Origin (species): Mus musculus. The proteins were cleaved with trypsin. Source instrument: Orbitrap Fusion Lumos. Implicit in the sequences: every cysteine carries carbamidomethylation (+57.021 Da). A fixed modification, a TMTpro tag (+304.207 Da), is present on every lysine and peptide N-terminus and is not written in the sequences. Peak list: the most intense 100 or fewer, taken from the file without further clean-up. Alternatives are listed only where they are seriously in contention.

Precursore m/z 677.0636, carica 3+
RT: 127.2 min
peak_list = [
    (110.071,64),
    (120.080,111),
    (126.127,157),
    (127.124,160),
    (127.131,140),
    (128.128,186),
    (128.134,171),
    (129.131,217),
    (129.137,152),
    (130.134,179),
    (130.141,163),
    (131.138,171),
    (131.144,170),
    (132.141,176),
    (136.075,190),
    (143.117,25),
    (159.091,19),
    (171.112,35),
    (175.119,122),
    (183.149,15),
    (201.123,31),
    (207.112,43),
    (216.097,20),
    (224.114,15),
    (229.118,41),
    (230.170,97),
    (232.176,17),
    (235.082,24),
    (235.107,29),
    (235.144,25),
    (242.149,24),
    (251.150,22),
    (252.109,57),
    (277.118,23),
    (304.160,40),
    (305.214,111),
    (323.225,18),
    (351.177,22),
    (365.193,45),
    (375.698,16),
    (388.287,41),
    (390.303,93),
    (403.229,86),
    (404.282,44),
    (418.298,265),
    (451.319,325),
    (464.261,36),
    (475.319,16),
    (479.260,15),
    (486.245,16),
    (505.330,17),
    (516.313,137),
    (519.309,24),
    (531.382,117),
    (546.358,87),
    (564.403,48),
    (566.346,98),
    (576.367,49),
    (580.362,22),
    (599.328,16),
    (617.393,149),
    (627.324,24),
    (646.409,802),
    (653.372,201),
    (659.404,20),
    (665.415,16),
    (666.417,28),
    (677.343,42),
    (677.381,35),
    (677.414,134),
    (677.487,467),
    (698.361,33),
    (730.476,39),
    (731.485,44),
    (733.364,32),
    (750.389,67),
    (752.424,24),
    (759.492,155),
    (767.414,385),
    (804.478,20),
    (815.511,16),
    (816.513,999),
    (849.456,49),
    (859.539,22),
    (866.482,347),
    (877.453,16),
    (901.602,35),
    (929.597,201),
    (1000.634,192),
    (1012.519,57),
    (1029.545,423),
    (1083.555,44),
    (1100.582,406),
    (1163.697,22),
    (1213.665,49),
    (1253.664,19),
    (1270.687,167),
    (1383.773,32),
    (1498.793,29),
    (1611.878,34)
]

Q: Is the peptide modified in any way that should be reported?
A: Nope.

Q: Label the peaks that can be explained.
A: y1+ = 175.119; y2+ = 304.160; y3+ = 403.229; y4+ = 516.313; y5+ = 653.372; y6+ = 767.414; y7+ = 866.482; y8+ = 1029.545; y9+ = 1100.582; y10+ = 1213.665; y11+ = 1270.687; y12+ = 1383.773; y13+ = 1498.793; y14+ = 1611.878; b1+ = 418.298; b2+ = 531.382; b3+ = 646.409; b4+ = 759.492; b5+ = 816.513; b6+ = 929.597; b7+ = 1000.634; b8+ = 1163.697; y6-NH3+ = 750.389; y6-NH3++ = 375.698; y7-NH3+ = 849.456; y8-NH3+ = 1012.519; y9-NH3+ = 1083.555; y11-NH3+ = 1253.664; a1+ = 390.303; a6+ = 901.602; int IG-CO = 143.117; int IG = 171.112; int LD-CO = 201.123; int AY-CO = 207.112; int NH-CO = 224.114; int LD = 229.118; int AY = 235.107; int GLA = 242.149; int HL = 251.150; int NH = 252.109; int VNH = 351.177; int NHL = 365.193; int VNHL = 464.261; int HLVE = 479.260; imm H = 110.071; imm Y = 136.075; tag ion = 305.214; reporter ion = 126.127; reporter ion = 127.124; reporter ion = 127.131; reporter ion = 128.128; reporter ion = 128.134; reporter ion = 129.131; reporter ion = 129.137; reporter ion = 130.134; reporter ion = 130.141; reporter ion = 131.138; reporter ion = 131.144; reporter ion = 132.141

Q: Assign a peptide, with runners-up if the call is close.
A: ILDIGLAYVNHLVER
Chance of being right: 99%